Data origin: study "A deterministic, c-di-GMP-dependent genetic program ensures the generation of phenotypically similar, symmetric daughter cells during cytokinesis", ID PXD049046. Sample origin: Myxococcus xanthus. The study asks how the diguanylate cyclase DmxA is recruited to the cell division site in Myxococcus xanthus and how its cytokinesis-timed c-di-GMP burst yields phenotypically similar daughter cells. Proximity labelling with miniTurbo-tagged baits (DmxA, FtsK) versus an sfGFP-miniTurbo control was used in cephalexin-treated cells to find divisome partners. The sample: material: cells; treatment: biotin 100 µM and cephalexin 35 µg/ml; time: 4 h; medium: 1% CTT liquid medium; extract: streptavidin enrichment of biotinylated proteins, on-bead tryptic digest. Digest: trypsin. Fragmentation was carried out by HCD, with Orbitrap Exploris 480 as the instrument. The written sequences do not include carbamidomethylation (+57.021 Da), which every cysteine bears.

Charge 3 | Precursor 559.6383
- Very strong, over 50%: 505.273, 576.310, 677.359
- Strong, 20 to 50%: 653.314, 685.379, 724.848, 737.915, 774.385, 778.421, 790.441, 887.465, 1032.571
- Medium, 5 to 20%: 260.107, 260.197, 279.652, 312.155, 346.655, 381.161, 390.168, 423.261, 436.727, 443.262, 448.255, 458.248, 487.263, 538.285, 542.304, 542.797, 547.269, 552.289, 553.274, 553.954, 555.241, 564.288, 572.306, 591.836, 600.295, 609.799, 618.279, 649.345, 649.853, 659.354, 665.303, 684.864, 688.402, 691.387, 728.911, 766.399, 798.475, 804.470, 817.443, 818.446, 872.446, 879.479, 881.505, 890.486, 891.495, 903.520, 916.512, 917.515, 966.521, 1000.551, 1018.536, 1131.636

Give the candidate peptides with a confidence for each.
AMGASKVELLTAGTTAR
Est. probability: 0.99
Other possibilities: none

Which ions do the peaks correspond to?
y4 448.26; y5 505.27; y6 576.31; y7 677.36; y8 790.44; y9 903.52; y10 1032.57; y11 1131.64; y15++ 737.92; b3 260.11; b8 774.39; b9 887.47; b10 1000.55; y5-H2O 487.26; y6-H2O++ 279.65; y7-H2O 659.35; y9-H2O++ 443.26; y15-H2O++ 728.91; b11-H2O++ 542.30

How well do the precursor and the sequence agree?
m/z (calc) = 559.6382; error = +0.2 ppm.

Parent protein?
Lipoprotein (BHS09_33705, A0AAE6KWT9), residues 75 to 91.

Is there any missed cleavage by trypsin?
1: after K6.

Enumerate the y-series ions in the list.
y4, y5, y6, y7, y8, y9, y10, y11 and y15.